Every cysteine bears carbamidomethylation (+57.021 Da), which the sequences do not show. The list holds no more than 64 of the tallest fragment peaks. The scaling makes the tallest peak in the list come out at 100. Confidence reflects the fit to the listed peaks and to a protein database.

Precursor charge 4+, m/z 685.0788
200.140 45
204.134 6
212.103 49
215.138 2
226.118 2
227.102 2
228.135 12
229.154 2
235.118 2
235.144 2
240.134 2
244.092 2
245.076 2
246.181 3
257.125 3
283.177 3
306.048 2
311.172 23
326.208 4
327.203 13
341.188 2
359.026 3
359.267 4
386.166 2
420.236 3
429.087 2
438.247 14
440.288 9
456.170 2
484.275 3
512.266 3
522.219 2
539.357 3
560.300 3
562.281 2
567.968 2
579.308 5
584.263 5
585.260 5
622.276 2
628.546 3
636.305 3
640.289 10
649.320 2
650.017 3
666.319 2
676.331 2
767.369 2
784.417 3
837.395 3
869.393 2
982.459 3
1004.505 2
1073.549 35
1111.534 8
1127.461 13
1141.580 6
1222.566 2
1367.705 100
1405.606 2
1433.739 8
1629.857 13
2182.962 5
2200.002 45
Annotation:
y2+: 204.134
y4+: 438.247
y10+: 1073.549
y20+: 2200.002
b2+: 228.135
y4-H2O+: 420.236
y20-NH3+: 2182.962
a2+: 200.140
int. PNV: 311.172
int. PSSN: 386.166
int. PEND: 456.170
Peptide: NIPNVPENDANKNEDPSSNHLPHGK
P(correct): 90%
Monoisotopic mass: 2736.2852 Da
Mass error: +0.3 ppm
Protein match: Protein GOLM2 (Golm2, Q6P2L7)
Protein positions: 215-239
Taxon: Mus musculus
Order not shown by the fragments: N1-I2, P3-V5, P6-D15, P16-L21, P22-H23, G24-K25

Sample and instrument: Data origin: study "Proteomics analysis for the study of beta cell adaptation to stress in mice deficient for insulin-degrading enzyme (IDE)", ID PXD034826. In terms of species, the sample is from Mus musculus. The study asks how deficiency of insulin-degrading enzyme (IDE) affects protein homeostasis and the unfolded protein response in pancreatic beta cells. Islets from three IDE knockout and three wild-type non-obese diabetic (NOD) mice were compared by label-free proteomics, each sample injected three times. Recorded for this sample: strain: NOD; material: pancreatic islets. Digested with trypsin. For these measurements the instrument was timsTOF. The peak lists were processed by MaxQuant, which moves fragments of known charge to their 1+ m/z.